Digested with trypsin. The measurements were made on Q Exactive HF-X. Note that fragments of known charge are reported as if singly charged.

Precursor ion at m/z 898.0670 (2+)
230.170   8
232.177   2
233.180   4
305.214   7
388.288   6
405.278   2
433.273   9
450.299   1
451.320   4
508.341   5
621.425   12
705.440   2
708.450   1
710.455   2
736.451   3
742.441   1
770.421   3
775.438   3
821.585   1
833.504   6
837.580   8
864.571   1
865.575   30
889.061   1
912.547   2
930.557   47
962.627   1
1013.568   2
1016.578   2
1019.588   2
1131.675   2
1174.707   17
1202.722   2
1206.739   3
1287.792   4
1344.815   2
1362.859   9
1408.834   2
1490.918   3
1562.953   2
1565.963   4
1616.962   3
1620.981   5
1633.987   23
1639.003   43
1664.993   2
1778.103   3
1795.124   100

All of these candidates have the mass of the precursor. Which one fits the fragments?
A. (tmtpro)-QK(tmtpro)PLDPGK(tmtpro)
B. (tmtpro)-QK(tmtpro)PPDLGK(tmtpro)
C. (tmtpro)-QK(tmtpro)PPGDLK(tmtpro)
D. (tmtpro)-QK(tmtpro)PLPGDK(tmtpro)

B

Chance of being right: 99%
Matched peaks: 305.21 tag ion, 405.28 a1, 433.27 b1, 451.32 y1, 508.34 y2, 621.43 y3, 736.45 y4, 742.44 int K(tmtpro)PPD, 833.50 y5, 837.58 a2, 865.58 b2, 889.06 parent-H2O++, 912.55 y6-H2O, 930.56 y6, 962.63 b3, 1174.71 b5, 1287.79 b6, 1344.82 b7, 1362.86 y7, 1795.12 parent